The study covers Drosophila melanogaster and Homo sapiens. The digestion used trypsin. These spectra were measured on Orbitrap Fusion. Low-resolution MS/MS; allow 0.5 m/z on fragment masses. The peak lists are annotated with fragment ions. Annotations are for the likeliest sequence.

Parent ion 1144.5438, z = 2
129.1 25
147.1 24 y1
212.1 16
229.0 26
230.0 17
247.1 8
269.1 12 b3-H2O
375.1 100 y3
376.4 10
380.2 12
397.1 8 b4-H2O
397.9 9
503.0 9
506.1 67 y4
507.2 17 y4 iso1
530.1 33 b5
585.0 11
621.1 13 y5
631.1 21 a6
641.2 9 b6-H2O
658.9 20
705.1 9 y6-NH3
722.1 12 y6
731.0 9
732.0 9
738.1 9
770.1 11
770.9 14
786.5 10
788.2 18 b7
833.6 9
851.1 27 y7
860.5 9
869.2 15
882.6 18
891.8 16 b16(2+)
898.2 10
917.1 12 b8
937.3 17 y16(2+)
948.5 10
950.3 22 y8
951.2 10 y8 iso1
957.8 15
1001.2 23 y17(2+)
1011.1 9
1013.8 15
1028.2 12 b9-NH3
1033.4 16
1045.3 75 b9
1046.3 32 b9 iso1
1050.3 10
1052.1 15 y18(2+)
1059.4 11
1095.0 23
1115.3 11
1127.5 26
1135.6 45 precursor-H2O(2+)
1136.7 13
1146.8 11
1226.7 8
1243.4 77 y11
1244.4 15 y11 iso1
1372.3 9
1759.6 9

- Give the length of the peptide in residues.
  Length: 20 residues.

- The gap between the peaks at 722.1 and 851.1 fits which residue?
  Gap 129.0: glutamate (E), residue mass 129.0.

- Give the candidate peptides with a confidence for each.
  ANTKDEEEKPPVVETDMPMK - 99%

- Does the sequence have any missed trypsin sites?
  Missed after K4; count 1.

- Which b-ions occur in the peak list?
  b5, b7, b8, b9 and b16.